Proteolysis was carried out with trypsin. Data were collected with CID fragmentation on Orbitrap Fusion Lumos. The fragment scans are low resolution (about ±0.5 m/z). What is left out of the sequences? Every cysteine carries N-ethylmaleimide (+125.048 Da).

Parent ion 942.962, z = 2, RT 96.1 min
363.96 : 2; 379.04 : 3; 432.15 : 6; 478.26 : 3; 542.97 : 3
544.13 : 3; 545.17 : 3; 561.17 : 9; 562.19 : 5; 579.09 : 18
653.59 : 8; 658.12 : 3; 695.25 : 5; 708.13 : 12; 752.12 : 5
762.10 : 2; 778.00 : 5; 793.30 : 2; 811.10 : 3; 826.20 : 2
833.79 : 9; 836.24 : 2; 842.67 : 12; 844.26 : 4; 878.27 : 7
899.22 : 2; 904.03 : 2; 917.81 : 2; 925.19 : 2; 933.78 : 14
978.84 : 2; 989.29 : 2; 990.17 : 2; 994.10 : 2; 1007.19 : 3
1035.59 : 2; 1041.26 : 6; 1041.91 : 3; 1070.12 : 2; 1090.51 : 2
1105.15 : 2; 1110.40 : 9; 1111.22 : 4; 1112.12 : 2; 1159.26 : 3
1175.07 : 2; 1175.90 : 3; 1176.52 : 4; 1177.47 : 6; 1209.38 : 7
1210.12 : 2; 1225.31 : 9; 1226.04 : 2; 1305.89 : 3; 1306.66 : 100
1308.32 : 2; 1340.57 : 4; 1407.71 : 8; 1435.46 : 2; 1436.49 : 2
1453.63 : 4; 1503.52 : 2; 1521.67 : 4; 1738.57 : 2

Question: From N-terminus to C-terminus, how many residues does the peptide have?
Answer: A total of 16 residues.

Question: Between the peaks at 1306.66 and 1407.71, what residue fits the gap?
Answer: They sit 101.05 apart, and that matches threonine (T) (residue mass 101.05).

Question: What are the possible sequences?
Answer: {"SLYNTPPAYGIYICGK": "99%"}

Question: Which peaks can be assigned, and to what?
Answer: 432.15 (y3+); 478.26 (b4+); 545.17 (y4+); 561.17 (b5-H2O+); 579.09 (b5+); 653.59 (y11++); 658.12 (b6-H2O+); 708.13 (y5+); 833.79 (y14-H2O++); 842.67 (y14++); 844.26 (b8+); 878.27 (y7+); 933.78 (p-H2O++); 1007.19 (b9+); 1041.26 (y8+); 1177.47 (b11+); 1209.38 (y10+); 1306.66 (y11+); 1340.57 (b12+); 1407.71 (y12+); 1435.46 (b13-H2O+); 1453.63 (b13+); 1503.52 (y13-H2O+); 1521.67 (y13+)